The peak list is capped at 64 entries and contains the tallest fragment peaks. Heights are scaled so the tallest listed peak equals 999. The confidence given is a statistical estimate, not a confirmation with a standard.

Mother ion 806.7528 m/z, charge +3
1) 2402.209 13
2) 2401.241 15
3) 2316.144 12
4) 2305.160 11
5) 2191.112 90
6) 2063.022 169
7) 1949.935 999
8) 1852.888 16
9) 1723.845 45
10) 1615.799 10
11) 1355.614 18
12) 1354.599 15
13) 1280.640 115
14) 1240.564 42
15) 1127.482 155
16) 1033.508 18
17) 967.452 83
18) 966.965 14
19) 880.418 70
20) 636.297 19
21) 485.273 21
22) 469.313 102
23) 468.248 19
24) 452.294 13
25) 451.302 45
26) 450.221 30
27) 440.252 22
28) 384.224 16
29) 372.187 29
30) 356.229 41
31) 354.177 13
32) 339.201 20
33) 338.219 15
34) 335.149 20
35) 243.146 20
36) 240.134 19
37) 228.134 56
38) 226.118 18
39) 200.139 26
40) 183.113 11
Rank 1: INKLPESLQDIRELAYAEC[Carbamidomethyl]R - probable, 90%
Calculated monoisotopic mass: 2417.2373 Da
Matched intensity: 73%
Backbone bonds with an ion: 8 of 19
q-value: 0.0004
Protein match: Vitellogenin (NEMVEDRAFT_v1g205229, A7S177)
Location: 1302-1321
Order taken from the database: S7-D10, I11-E18, C19-R20
Peak assignments:
200.139,a2
228.134,b2
243.146,internal NK
335.149,y2
338.219,b3-H2O
339.201,b3-NH3
356.229,b3
451.302,b4-H2O
469.313,b4
966.965,y16-NH3++
1280.640,y10
1723.845,y14
1852.888,y15
1949.935,y16
2063.022,y17
2191.112,y18
2305.160,y19

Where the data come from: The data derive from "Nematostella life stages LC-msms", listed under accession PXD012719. Species: Nematostella vectensis. The enzyme used for digestion was trypsin. Data were collected on Q Exactive. Peaks come from MaxQuant's processed lists, in which most multiply charged fragments are given as 1+.